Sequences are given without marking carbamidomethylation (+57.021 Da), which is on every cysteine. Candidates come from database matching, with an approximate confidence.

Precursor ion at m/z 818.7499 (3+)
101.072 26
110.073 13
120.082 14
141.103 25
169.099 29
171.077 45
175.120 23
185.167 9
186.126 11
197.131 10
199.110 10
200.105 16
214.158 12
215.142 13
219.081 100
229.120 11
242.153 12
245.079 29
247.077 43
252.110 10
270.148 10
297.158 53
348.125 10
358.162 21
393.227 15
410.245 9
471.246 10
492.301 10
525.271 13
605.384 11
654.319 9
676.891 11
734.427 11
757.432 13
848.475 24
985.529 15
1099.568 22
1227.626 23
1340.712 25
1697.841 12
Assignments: y(1) +R at 175.120, y(3) +FA at 393.227, y(4) +V at 492.301, y(5) +I at 605.384, y(6) +E at 734.427, y(7) +N at 848.475, y(8) +H at 985.529, y(9) +N at 1099.568, y(10) +Q at 1227.626, y(11) +L at 1340.712, y(14) +DEI at 1697.841, b(2) +DM at 247.077, b(3) +T at 348.125, a(2) at 219.081, internal PA-CO at 141.103, internal PA at 169.099, internal TP at 199.110, internal AQ at 200.105, internal QI-CO at 214.158, internal ID at 229.120, internal QI at 242.153, internal DE at 245.079, internal NH at 252.110, internal TPA at 270.148, internal PAQ at 297.158, internal IDE at 358.162, internal PAQI at 410.245, internal IDEI at 471.246, internal PAQID at 525.271, Imm-Q at 101.072, Imm-H at 110.073, Imm-F at 120.082
Best match: DMTPAQIDEILQNHNEIVFAR
Chance of being right: 99%
Other candidates: nothing close
Formula: C106H168N30O35S
Theoretical neutral mass: 2453.2009 Da
Intensity explained: 85%
Protein: Sodium/potassium-transporting ATPase subunit alpha (CSKR_105651, A0A8T1LSW4)
Species: Clonorchis sinensis
Residues the ladder does not order: D1-M2, P4-I7, D8-I10, F19-A20

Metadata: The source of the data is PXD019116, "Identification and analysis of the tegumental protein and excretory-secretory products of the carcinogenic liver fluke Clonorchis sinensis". Species in the dataset: Rattus norvegicus and Clonorchis sinensis. The digest was prepared with trypsin. MS instrument: LTQ Orbitrap Elite.